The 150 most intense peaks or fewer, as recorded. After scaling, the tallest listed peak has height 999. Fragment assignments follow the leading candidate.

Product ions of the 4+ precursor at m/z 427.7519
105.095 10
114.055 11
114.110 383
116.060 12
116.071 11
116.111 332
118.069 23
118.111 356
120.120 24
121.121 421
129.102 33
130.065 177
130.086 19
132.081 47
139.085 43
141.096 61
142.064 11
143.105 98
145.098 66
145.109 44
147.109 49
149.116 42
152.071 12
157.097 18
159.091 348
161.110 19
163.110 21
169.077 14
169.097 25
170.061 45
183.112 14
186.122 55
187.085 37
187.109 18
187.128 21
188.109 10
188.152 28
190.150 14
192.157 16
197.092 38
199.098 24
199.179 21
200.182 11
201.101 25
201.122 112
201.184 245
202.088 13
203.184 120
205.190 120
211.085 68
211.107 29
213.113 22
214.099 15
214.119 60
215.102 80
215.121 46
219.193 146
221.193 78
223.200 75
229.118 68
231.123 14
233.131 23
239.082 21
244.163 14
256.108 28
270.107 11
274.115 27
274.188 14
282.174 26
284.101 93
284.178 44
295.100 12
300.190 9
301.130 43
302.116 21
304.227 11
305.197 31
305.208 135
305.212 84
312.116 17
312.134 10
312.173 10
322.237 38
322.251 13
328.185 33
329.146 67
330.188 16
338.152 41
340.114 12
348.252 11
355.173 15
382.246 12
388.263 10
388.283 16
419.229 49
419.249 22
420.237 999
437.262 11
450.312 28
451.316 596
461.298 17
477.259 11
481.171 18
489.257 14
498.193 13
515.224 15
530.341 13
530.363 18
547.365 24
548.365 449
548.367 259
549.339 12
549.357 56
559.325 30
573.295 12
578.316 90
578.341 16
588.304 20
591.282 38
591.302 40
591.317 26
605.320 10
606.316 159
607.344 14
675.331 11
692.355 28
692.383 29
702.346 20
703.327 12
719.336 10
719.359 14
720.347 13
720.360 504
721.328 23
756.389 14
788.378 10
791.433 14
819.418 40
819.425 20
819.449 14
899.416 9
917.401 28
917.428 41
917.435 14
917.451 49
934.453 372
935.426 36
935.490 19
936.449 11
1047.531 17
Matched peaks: 451.32 = y1, 548.37 = y2, 420.24 = b1, 606.32 = b2, 720.36 = b3, 819.43 = b4, 934.45 = b5, 1047.53 = b6, 588.30 = b2-H2O, 702.35 = b3-H2O, 703.33 = b3-NH3, 917.43 = b5-NH3, 578.32 = a2, 791.43 = a4, 186.12 = int NV-CO, 187.11 = int VD-CO, 201.12 = int DL-CO, 214.12 = int NV, 215.10 = int VD, 229.12 = int DL, 301.13 = int WN, 328.19 = int VDL, 329.15 = int NVD, 515.22 = int WNVD, 159.09 = W immonium, 305.21 = cleaved tag, 114.11 = tag reporter, 116.11 = tag reporter, 118.11 = tag reporter, 120.12 = tag reporter, 121.12 = tag reporter
Assignment: (itraq8)-DWNVDLIPK(itraq8)
Probability correct: 99%
Chemical formula: C65[13C]14H126N18[15N]2O21; Calculated mass: 1706.9817 Da; Mass error: -1.9 ppm; Intensity explained: 57%; Bonds covered: 8 of 8; From protein: Rab GDP dissociation inhibitor (GDI2, A0ABI7Y7N5); Protein positions: 71-79; Protein's organism: Felis catus; Neutral mass: 1706.978 Da; Stretches of unproven order: none

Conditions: Biological source: Felis catus. Recorded for this sample: time: 7 days post-infection. Protease for the digest: trypsin. Instrument used: TripleTOF 5600.